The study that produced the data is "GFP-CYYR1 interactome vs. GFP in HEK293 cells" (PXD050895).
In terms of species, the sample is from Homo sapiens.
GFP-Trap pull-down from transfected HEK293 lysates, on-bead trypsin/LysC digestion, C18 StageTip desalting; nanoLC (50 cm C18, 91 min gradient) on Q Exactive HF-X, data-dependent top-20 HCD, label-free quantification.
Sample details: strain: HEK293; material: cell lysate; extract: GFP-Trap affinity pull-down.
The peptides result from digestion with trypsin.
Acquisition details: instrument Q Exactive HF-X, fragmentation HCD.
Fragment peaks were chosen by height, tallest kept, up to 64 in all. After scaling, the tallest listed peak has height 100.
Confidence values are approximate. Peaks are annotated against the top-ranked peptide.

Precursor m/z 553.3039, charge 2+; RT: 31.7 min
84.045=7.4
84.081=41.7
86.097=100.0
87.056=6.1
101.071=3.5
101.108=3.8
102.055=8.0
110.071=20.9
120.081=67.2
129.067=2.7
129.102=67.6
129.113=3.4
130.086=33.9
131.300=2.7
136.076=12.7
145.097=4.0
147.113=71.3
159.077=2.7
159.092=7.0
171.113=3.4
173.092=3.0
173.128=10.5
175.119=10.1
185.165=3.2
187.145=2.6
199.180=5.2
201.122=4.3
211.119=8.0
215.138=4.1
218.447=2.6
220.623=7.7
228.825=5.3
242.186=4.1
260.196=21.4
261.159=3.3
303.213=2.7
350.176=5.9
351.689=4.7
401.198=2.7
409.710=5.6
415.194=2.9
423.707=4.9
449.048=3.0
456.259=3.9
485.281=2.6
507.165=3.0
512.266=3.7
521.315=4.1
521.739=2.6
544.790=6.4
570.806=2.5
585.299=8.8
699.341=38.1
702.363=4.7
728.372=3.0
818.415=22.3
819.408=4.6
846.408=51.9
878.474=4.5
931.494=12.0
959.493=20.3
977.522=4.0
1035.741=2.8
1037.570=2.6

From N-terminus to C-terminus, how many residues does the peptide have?
A total of 9 residues.

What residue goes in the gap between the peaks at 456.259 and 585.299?
It works out to 129.040, which fits glutamate (E) (residue mass 129.043).

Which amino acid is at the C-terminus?
Lysine (K).

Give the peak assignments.
147.113 [y1+]; 260.196 [y2+]; 521.315 [y4+]; 261.159 [y4++]; 878.474 [y7+]; 456.259 [b4+]; 585.299 [b5+]; 699.341 [b6+]; 350.176 [b6++]; 846.408 [b7+]; 423.707 [b7++]; 959.493 [b8+]; 129.102 [y1-H2O+]; 130.086 [y1-NH3+]; 242.186 [y2-H2O+]; 211.119 [b2-NH3+]; 415.194 [b7-NH3++]; 818.415 [a7+]; 931.494 [a8+]; 544.790 [precursor-NH3++]; 84.045 [imm(E-H2O)]; 84.081 [imm(K-NH3)]; 86.097 [imm(L/I)]; 87.056 [imm(N)]; 101.108 [imm(K)]; 102.055 [imm(E)]; 120.081 [imm(F)]; 129.113 [imm(R)]

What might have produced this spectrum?
ARVEENFLK 0.99

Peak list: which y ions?
y1, y2, y4 and y7.